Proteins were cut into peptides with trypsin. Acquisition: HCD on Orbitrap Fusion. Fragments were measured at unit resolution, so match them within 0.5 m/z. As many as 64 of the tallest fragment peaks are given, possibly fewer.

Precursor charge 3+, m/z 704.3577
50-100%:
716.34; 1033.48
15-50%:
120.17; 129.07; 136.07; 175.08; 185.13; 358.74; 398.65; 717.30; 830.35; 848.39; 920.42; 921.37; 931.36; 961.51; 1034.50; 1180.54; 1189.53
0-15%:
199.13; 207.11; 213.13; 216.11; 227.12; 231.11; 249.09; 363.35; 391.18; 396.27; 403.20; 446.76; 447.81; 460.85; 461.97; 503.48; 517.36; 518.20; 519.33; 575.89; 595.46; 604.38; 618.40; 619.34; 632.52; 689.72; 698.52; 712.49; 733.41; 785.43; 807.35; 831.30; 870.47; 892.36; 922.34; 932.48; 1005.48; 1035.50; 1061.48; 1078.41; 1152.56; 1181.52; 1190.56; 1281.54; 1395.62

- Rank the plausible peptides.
  YAGERVMLLFTNPTDVER [firm]

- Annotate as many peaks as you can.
  175.08 (y1) | 403.20 (y3) | 518.20 (y4) | 619.34 (y5) | 716.34 (y6) | 358.74 (y6(2+)) | 830.35 (y7) | 931.36 (y8) | 1078.41 (y9) | 807.35 (b7) | 920.42 (b8) | 460.85 (b8(2+)) | 1033.48 (b9) | 517.36 (b9(2+)) | 1180.54 (b10) | 1281.54 (b11) | 1395.62 (b12) | 1061.48 (y9-NH3) | 632.52 (b11-H2O(2+)) | 207.11 (a2) | 1152.56 (a10) | 120.17 (F immonium) | 136.07 (Y immonium) | 717.30 (y6 iso1) | 831.30 (y7 iso1) | 921.37 (b8 iso1) | 932.48 (y8 iso1) | 1034.50 (b9 iso1) | 1181.52 (b10 iso1)

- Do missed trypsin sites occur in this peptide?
  Yes, 1: after R5.

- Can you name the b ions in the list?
  b7, b8, b9, b10, b11 and b12.